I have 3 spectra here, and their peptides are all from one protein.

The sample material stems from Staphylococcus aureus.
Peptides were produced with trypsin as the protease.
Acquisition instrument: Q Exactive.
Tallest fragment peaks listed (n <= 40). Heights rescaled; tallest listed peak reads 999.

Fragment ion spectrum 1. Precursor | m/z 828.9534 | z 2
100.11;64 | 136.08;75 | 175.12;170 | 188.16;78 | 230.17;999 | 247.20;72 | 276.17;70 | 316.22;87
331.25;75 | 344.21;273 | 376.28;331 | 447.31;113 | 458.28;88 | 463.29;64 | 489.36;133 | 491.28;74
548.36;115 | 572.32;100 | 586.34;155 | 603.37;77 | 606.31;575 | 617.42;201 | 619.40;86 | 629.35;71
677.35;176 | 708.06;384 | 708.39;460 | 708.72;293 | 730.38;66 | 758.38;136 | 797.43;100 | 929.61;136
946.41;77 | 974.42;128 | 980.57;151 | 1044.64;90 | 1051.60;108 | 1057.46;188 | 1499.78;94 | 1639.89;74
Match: (+229.16)-NFDAPTYATAK(+229.16) - very strong
Matched peaks:
100.11;64 ? | 136.08;75 imm Y | 175.12;170 ? | 188.16;78 ? | 230.17;999 intact tag | 247.20;72 ? | 276.17;70 ? | 316.22;87 a(1)+
331.25;75 ? | 344.21;273 b(1)+ | 376.28;331 y(1)+ | 447.31;113 y(2)+ | 458.28;88 ? | 463.29;64 a(2)+ | 489.36;133 ? | 491.28;74 b(2)+
548.36;115 y(3)+ | 572.32;100 ? | 586.34;155 ? | 603.37;77 ? | 606.31;575 b(3)+ | 617.42;201 ? | 619.40;86 y(4)+ | 629.35;71 ?
677.35;176 b(4)+ | 708.06;384 ? | 708.39;460 ? | 708.72;293 ? | 730.38;66 ? | 758.38;136 ? | 797.43;100 ? | 929.61;136 ?
946.41;77 ? | 974.42;128 ? | 980.57;151 y(7)+ | 1044.64;90 ? | 1051.60;108 y(8)+ | 1057.46;188 ? | 1499.78;94 ? | 1639.89;74 ?

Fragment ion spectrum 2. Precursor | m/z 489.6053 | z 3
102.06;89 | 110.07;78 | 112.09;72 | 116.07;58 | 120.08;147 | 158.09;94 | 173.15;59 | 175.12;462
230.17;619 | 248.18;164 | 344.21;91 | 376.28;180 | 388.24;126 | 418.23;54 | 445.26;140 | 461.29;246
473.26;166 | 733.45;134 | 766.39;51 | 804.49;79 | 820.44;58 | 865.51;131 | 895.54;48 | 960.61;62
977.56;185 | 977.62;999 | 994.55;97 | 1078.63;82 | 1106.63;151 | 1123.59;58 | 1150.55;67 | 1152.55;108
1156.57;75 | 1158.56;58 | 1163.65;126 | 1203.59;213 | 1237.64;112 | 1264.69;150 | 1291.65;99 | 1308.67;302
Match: (+229.16)-NEEFK(+229.16)GER - very strong
Matched peaks:
102.06;89 imm E | 110.07;78 ? | 112.09;72 imm R-NH3 | 116.07;58 ? | 120.08;147 imm F | 158.09;94 y(1)-NH3+ | 173.15;59 ? | 175.12;462 y(1)+
230.17;619 intact tag | 248.18;164 ? | 344.21;91 b(1)+ | 376.28;180 ? | 388.24;126 ? | 418.23;54 ? | 445.26;140 a(2)+ | 461.29;246 ?
473.26;166 b(2)+ | 733.45;134 ? | 766.39;51 ? | 804.49;79 ? | 820.44;58 ? | 865.51;131 y(5)+ | 895.54;48 ? | 960.61;62 ?
977.56;185 ? | 977.62;999 ? | 994.55;97 y(6)+ | 1078.63;82 a(5)+ | 1106.63;151 b(5)+ | 1123.59;58 y(7)+ | 1150.55;67 ? | 1152.55;108 ?
1156.57;75 ? | 1158.56;58 ? | 1163.65;126 b(6)+ | 1203.59;213 ? | 1237.64;112 ? | 1264.69;150 ? | 1291.65;99 ? | 1308.67;302 ?

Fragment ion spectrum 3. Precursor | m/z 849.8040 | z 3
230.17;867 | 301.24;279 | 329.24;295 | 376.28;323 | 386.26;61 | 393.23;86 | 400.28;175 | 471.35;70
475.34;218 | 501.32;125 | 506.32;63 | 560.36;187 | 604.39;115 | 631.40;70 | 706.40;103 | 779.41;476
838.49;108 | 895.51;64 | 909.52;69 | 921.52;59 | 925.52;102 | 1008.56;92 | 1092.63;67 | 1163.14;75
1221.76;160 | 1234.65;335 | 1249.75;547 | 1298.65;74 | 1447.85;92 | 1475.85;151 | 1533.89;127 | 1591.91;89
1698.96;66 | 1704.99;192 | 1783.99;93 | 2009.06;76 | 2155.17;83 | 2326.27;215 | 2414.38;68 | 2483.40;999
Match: (+229.16)-VATYDLK(+229.16)PEM(+15.99)SAYEVK(+229.16) - very strong
Matched peaks:
230.17;867 intact tag | 301.24;279 a(1)+ | 329.24;295 b(1)+ | 376.28;323 y(1)+ | 386.26;61 ? | 393.23;86 ? | 400.28;175 b(2)+ | 471.35;70 ?
475.34;218 y(2)+ | 501.32;125 b(3)+ | 506.32;63 ? | 560.36;187 ? | 604.39;115 y(3)+ | 631.40;70 ? | 706.40;103 ? | 779.41;476 b(5)+
838.49;108 y(5)+ | 895.51;64 ? | 909.52;69 ? | 921.52;59 ? | 925.52;102 y(6)+ | 1008.56;92 y(7)-CH4SO+ | 1092.63;67 ? | 1163.14;75 ?
1221.76;160 a(7)+ | 1234.65;335 y(9)-CH4SO+ | 1249.75;547 b(7)+ | 1298.65;74 y(9)+ | 1447.85;92 a(9)+ | 1475.85;151 b(9)+ | 1533.89;127 ? | 1591.91;89 y(10)-CH4SO+
1698.96;66 ? | 1704.99;192 y(11)-CH4SO+ | 1783.99;93 ? | 2009.06;76 b(14)-CH4SO+ | 2155.17;83 y(15)-CH4SO+ | 2326.27;215 ? | 2414.38;68 ? | 2483.40;999 ?

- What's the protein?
  2,3-bisphosphoglycerate-independent phosphoglycerate mutase (gpmI, P64269).

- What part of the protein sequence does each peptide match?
  NFDAPTYATAK (207-217), NEEFKGER (343-350), VATYDLKPEMSAYEVK (359-374).

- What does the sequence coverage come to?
  Sequence coverage: 35/505 residues, 7%.